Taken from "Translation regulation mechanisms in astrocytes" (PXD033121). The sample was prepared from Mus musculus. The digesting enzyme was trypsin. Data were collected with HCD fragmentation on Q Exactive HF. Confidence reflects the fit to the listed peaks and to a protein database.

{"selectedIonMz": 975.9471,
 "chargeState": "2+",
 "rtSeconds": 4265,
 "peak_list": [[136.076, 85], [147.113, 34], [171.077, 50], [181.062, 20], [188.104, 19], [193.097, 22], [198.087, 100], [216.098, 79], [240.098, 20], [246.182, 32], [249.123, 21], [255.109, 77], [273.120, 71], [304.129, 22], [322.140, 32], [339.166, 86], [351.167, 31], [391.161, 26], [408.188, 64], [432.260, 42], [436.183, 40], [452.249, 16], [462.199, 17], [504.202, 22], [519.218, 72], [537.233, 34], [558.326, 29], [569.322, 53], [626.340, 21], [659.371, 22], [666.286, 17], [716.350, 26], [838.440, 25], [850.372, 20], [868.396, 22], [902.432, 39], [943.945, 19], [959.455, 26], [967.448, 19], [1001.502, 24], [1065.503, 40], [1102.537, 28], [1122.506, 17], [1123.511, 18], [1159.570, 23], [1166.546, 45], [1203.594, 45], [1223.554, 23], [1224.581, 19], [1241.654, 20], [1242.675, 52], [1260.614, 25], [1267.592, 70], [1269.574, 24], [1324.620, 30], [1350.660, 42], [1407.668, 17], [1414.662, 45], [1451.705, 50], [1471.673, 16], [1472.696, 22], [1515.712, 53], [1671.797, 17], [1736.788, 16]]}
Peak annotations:
198.09	b2-18
136.08	immonium Y
216.10	b2
255.11	b3-18
519.22	b5-18
273.12	b3
1267.59	y9
408.19	a4
569.32	y4
1515.71	y11
1451.71	y11-64
1414.66	y10
1203.59	y9-64
1166.55	y8
432.26	y3
1350.66	y10-64
436.18	b4
1065.50	y7
902.43	y6
147.11	y1
537.23	b5
322.14	int. GYT
246.18	y2
716.35	y5
838.44	y6-64
1001.50	y7-64
304.13	int. GYT-18
868.40	y13^2
249.12	int. TF
188.10	a2
943.95	p-64^2
666.29	b6-18
1671.80	y13-64
Best candidate: (+57.02)-ASGYTFTTYWM(+15.99)HWVK
Confidence: 75%
Precursor neutral mass: 1949.880 Da